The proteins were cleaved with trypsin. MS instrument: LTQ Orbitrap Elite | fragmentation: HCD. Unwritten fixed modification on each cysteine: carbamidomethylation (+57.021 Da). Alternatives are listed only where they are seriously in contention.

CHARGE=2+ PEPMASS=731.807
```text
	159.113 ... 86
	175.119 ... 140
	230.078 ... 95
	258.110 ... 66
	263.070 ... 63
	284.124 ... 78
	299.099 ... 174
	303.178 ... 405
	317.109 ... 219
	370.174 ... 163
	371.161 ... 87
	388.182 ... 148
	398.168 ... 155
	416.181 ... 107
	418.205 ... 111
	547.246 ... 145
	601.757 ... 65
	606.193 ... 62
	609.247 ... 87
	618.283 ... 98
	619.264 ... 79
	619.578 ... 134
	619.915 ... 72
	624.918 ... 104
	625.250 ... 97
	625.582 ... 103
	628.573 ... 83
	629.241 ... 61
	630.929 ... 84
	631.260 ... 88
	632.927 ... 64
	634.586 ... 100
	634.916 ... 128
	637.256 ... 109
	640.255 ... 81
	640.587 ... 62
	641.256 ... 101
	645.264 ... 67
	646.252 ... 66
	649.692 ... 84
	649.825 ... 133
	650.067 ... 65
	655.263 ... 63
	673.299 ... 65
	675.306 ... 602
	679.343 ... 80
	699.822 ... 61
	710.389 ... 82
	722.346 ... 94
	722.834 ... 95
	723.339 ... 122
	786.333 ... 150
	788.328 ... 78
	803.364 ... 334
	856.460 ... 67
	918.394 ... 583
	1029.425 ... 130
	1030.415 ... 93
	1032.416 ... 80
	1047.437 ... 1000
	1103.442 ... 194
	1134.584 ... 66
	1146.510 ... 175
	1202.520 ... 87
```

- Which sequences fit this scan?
  GGDSVEDQGAEDQR - firm

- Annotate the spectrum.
  1047.437 y9, 675.306 y6, 918.394 y8, 303.178 y2, 803.364 y7, 317.109 b4, 1146.510 y10, 299.099 b4-H2O, 398.168 b5-H2O, 786.333 y7-NH3, 388.182 a5, 547.246 y4, 175.119 y1, 1029.425 y9-H2O, 418.205 y3, 416.181 b5, 618.283 y5, 230.078 b3, 1030.415 y9-NH3, 258.110 internal GAE

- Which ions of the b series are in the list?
  b3, b4 and b5.